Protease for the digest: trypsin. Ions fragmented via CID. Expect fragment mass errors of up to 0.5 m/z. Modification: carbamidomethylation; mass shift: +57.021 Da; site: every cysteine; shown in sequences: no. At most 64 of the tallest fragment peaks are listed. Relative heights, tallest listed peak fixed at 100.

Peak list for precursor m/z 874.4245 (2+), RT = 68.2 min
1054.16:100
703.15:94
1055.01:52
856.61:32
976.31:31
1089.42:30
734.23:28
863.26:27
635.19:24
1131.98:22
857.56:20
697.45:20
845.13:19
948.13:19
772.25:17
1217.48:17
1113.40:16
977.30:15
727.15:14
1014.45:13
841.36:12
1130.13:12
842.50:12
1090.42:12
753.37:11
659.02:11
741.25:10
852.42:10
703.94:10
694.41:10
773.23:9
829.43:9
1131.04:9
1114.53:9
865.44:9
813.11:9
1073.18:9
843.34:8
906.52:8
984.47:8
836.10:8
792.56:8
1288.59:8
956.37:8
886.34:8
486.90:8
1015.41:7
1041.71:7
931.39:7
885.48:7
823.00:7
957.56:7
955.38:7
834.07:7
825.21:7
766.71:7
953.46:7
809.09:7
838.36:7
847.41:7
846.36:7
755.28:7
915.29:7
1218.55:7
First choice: LADCAQLLEVDDMVR, very high, 99%
Modified residues: only the fixed ones | Mass error: +3.7 ppm | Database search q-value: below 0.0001 | Order taken from the database: L1-C4, D11-R15
Fragment annotation: y5 (635.19) | y6 (734.23) | y7 (863.26) | y8 (976.31) | y9 (1089.42) | y10 (1217.48) | y11 (1288.59) | b6 (659.02) | b7 (772.25) | b9 (1014.45) | b10 (1113.40) | b7-NH3 (755.28) | p-H2O^2+ (865.44) | b7 M+1 (773.23) | y8 M+1 (977.30) | b9 M+1 (1015.41) | y9 M+1 (1090.42) | b10 M+1 (1114.53) | y10 M+1 (1218.55)